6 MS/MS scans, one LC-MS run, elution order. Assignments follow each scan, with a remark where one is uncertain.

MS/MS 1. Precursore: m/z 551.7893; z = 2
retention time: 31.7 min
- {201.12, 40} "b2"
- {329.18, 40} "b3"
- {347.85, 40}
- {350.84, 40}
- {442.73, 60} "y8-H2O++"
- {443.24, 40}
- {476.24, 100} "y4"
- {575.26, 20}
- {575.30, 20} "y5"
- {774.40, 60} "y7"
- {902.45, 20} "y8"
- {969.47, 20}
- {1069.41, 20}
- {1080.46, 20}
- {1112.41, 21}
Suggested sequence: SLQAQVAEEK [probable, 90%]
Theoretical neutral mass: 1101.5666 Da

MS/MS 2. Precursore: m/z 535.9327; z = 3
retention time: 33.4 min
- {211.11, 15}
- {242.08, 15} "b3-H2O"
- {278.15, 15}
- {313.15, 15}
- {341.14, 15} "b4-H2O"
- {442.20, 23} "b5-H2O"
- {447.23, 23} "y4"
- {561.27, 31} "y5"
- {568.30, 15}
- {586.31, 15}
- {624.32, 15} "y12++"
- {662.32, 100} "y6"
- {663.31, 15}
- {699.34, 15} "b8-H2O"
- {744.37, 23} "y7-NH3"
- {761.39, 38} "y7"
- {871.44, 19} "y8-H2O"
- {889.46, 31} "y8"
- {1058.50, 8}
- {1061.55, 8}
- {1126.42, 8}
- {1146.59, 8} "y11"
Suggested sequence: DGSVTASVQVTNTGNR [probable, 90%]
Theoretical neutral mass: 1604.7754 Da

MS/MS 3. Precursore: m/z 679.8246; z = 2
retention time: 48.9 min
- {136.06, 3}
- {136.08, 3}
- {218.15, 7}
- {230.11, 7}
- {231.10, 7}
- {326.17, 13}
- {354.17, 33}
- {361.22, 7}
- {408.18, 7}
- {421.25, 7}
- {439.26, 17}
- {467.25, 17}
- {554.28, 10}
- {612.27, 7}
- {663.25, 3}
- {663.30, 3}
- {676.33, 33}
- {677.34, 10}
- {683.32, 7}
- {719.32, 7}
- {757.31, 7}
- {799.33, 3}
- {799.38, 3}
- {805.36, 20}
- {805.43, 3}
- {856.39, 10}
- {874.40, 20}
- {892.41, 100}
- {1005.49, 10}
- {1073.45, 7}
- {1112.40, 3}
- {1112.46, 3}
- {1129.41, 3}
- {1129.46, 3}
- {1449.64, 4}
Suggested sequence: none found

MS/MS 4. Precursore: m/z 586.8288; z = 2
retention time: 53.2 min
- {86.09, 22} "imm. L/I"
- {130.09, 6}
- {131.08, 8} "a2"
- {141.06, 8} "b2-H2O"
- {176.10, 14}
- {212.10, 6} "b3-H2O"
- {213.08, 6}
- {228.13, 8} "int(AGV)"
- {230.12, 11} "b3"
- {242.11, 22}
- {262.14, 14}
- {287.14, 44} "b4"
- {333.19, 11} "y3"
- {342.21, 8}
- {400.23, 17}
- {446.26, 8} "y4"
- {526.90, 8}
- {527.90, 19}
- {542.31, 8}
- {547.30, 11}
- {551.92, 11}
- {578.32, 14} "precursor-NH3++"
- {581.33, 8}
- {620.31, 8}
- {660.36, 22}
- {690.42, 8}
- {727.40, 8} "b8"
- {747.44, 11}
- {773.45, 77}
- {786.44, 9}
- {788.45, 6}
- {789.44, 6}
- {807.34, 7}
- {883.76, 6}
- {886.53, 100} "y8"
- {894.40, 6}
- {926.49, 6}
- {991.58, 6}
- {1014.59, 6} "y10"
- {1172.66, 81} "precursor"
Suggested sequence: SAAGVANRLTGR [unlikely, 35%]; else something else [likely, 65%]

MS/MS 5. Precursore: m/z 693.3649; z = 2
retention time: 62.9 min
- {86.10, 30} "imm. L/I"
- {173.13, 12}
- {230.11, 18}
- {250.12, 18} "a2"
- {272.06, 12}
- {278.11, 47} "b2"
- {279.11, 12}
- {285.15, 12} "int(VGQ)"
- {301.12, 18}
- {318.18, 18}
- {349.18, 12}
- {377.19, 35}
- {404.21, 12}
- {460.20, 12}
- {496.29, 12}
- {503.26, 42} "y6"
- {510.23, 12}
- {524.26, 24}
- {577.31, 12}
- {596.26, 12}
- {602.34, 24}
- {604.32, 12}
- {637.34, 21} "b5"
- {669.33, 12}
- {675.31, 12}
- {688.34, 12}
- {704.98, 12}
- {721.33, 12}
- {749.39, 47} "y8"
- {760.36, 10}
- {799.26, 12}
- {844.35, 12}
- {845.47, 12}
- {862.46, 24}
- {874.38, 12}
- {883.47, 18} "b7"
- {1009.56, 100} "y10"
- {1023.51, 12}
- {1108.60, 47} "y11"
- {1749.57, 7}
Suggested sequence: NYVFLFVGQGGGK [likely, 65%]; else something else [unlikely, 35%]

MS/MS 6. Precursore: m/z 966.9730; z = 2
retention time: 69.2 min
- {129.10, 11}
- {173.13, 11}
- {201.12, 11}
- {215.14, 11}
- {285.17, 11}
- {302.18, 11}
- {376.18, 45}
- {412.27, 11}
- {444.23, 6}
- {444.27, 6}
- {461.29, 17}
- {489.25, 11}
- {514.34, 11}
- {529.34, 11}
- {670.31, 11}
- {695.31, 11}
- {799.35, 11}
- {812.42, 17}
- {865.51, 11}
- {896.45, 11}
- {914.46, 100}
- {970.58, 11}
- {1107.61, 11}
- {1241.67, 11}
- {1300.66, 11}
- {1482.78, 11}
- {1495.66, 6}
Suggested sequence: no peptide assigned

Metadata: Phosphoproteomic-style LC-MS/MS runs of what is probably Klebsiella pneumoniae, with peptides enriched by hydroxy acid-modified metal oxide chromatography (HAMMOC). Runs include enriched samples, a precipitate fraction and a magA-labelled sample set, each in duplicate. The peptides result from digestion with trypsin.